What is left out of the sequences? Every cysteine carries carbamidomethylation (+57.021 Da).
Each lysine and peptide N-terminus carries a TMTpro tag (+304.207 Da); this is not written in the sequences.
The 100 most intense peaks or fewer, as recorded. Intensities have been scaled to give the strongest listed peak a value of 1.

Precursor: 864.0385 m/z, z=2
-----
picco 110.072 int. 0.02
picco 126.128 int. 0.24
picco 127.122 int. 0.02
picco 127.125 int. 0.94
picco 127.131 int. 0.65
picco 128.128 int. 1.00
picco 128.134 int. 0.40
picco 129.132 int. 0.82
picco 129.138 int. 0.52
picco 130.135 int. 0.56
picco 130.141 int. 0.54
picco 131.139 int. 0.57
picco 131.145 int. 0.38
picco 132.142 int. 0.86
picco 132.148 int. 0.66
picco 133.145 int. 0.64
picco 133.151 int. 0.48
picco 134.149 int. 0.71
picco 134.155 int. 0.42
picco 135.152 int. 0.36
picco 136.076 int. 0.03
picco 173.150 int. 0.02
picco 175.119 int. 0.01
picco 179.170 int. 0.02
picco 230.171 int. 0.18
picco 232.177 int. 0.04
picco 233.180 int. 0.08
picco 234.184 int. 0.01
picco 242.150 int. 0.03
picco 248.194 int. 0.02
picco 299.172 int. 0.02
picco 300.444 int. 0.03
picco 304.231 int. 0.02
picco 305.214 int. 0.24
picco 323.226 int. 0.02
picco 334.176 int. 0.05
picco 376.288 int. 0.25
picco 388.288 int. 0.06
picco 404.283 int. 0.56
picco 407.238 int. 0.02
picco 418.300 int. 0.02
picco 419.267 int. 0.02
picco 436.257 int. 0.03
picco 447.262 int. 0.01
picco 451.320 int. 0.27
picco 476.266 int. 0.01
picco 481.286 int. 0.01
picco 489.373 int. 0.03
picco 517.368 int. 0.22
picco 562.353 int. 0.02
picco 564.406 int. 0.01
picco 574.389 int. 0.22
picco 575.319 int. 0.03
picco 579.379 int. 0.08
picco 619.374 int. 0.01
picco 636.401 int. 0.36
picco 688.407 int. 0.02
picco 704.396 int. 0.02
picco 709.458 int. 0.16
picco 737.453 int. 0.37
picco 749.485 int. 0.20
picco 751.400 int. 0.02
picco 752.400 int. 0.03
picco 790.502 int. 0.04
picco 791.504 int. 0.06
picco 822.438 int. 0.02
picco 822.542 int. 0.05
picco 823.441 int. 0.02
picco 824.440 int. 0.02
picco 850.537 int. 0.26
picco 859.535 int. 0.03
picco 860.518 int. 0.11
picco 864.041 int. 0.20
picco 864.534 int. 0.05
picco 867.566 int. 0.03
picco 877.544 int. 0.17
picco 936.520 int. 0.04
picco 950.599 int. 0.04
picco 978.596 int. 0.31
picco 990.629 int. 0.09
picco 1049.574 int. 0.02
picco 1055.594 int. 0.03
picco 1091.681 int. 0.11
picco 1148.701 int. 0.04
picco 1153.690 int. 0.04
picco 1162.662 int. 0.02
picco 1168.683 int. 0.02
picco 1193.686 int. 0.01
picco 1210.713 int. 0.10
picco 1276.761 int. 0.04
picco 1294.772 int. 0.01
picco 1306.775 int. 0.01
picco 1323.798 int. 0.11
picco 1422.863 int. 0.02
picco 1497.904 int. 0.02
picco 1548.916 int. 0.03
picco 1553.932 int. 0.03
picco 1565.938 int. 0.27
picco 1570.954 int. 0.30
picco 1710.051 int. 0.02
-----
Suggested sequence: VLGYIQLGQK
Probability: 99%
Modifications: only the fixed ones
Elemental formula: C68[13C]14H137N15[15N]4O20
Calculated mass: 1726.0638 Da
Explained intensity: 89%
Bond coverage: 9 of 9
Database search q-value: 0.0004
Protein match: Aldehyde dehydrogenase X, mitochondrial (ALDH1B1, P30837)
Location: 370-379
Organism: Homo sapiens
Order not fixed by the main ion series: none
Interpreted peaks: y_1 +K at 451.320, y_2 +Q at 579.379, y_3 +G at 636.401, y_4 +L at 749.485, y_5 +Q at 877.544, y_6 +I at 990.629, y_7 +Y at 1153.690, y_8 +G at 1210.713, y_9 +L at 1323.798, b_1 +V at 404.283, b_2 +L at 517.368, b_3 +G at 574.389, b_4 +Y at 737.453, b_5 +I at 850.537, b_6 +Q at 978.596, b_7 +L at 1091.681, b_8 +G at 1148.701, b_9 +Q at 1276.761, y_2-NH3 at 562.353, y_3-NH3 at 619.374, y_5-NH3 at 860.518, y_8-NH3 at 1193.686, y_9-NH3 at 1306.775, a_1 at 376.288, a_2 at 489.373, a_4 at 709.458, a_5 at 822.542, a_6 at 950.599, prec++ at 864.041, internal-IQ at 242.150, internal-QLG at 299.172, internal-LGY at 334.176, internal-LGYI at 447.262, Imm-Y at 136.076, cleaved tag at 305.214, reporter at 126.128, reporter at 127.122, reporter at 127.125, reporter at 127.131, reporter at 128.128, reporter at 128.134, reporter at 129.132, reporter at 129.138, reporter at 130.135, reporter at 130.141, reporter at 131.139, reporter at 131.145, reporter at 132.142, reporter at 132.148, reporter at 133.145, reporter at 133.151, reporter at 134.149, reporter at 134.155, reporter at 135.152

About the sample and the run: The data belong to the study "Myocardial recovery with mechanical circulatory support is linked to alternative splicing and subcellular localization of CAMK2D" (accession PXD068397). The material is from Homo sapiens. Digestion protease: trypsin. The instrument in this experiment was Q Exactive HF-X. Fragment peaks have been charge-reduced to 1+ wherever their charge could be determined.